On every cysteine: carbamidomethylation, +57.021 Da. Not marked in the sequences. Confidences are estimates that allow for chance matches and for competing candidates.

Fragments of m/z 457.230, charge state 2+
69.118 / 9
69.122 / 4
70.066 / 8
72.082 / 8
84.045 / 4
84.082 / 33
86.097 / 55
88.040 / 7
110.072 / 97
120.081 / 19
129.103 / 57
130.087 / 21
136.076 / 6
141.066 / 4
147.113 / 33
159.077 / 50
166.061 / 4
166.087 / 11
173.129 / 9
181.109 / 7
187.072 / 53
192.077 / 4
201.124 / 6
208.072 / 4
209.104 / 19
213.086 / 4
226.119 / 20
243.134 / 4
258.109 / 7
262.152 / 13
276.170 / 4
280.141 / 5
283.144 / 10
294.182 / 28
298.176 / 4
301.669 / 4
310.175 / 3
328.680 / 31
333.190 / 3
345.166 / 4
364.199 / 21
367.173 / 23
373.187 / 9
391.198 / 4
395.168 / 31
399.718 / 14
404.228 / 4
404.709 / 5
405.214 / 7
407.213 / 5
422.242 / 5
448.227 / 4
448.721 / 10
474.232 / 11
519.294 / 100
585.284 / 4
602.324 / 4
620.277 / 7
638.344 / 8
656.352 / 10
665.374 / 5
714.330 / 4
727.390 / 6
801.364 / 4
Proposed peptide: DAAHPQFK
Chance of being right: 99%
Molecular formula: C41H60N12O12 | Bonds covered: 7 of 7 | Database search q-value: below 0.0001 | Taxon: Mus musculus | Residues the ladder does not order: none
Peak labels: 70.066 = imm(P), 84.045 = imm(Q-NH3), 84.082 = imm(K-NH3), 88.040 = a1, 110.072 = imm(H), 120.081 = imm(F), 129.103 = y1-H2O, 130.087 = y1-NH3, 147.113 = y1, 159.077 = a2, 181.109 = AH-CO internal, 187.072 = b2, 209.104 = AH internal, 226.119 = PQ internal, 258.109 = b3, 276.170 = y2-H2O, 280.141 = AAH internal, 294.182 = y2, 328.680 = y5^2, 364.199 = y6^2, 367.173 = a4, 373.187 = PQF internal, 395.168 = b4, 399.718 = y7^2, 404.228 = y3-H2O, 405.214 = y3-NH3, 422.242 = y3, 448.227 = prec-H2O^2, 448.721 = prec-NH3^2, 519.294 = y4, 620.277 = b6, 656.352 = y5, 727.390 = y6

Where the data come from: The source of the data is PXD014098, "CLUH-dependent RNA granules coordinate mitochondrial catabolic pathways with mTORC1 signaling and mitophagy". This one is from Mus musculus. Sample conditions: material: primary hepatocytes; genotype: liver-specific Cluh knockout. Proteins were proteolysed with trypsin. Data were collected with HCD fragmentation on Q Exactive.